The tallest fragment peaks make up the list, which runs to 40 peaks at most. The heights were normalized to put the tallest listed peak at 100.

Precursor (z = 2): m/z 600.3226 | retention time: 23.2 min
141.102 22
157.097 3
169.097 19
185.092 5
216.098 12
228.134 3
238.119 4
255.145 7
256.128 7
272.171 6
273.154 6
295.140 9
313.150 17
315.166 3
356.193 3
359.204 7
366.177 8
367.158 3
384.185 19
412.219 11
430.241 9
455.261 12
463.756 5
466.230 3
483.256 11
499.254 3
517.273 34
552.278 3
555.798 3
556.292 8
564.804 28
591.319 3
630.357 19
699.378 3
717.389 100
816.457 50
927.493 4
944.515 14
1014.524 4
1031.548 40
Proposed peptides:
- APSQVSISASPR [firm, 99%]
Calculated mass: 1198.6306 Da; Mass error: +0.0 ppm; Share of listed intensity explained: 99%; Order not shown by the fragments: P11-R12
Marked peaks:
141.102	a2
157.097	internal-PS-28
169.097	b2
185.092	internal-PS
216.098	internal-SQ
228.134	a3
238.119	b3-18
255.145	y2-17
256.128	b3
272.171	y2
295.140	internal-PSQ-18
313.150	internal-PSQ
315.166	internal-SQV
356.193	a4
359.204	y3
366.177	b4-18
367.158	b4-17
384.185	b4
412.219	internal-PSQV
430.241	y4
455.261	a5
463.756	y9-18^2
466.230	b5-17
483.256	b5
499.254	internal-PSQVS
517.273	y5
552.278	b6-18
555.798	y11-18^2
556.292	y11-17^2
564.804	y11^2
591.319	precursor-18^2
630.357	y6
699.378	y7-18
717.389	y7
816.457	y8
927.493	y9-17
944.515	y9
1014.524	y10-17
1031.548	y10

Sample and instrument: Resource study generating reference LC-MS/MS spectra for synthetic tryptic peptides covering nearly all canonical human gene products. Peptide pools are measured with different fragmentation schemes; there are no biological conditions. Recorded for this sample: run type: standard. Note that fragmentation was by HCD. No biological sample was used; the peptides were synthesised.